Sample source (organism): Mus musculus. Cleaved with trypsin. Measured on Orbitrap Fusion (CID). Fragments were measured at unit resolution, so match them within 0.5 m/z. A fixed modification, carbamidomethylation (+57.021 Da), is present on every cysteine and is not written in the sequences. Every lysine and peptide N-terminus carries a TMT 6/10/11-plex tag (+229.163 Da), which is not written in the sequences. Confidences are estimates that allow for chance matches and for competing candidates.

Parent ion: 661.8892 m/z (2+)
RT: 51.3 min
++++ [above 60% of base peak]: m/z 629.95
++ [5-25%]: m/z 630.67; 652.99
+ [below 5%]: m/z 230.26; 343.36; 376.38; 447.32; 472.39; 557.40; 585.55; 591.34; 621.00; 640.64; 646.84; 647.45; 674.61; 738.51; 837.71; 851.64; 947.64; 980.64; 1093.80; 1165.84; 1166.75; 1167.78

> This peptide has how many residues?
8 residues in total.

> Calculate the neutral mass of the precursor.
Multiplying (m/z − 1.00728) by 2 gives a neutral mass of 1321.764 Da.

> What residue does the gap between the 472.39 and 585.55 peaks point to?
They sit 113.16 apart, and that matches leucine or isoleucine (L/I) (residue mass 113.08).

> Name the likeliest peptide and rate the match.
IEIM[Oxidation]GSAK
Confidence in the match: 99%

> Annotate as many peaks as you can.
  376.38 y1
  738.51 y5
  343.36 b1
  472.39 b2
  585.55 b3
  947.64 b7
  652.99 precursor-H2O++

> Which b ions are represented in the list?
b1, b2, b3 and b7.

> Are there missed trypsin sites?
The peptide contains none.

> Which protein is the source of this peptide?
Ryanodine receptor 2 (Ryr2, E9Q401), residues 4135 to 4142.

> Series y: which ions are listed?
y1 and y5.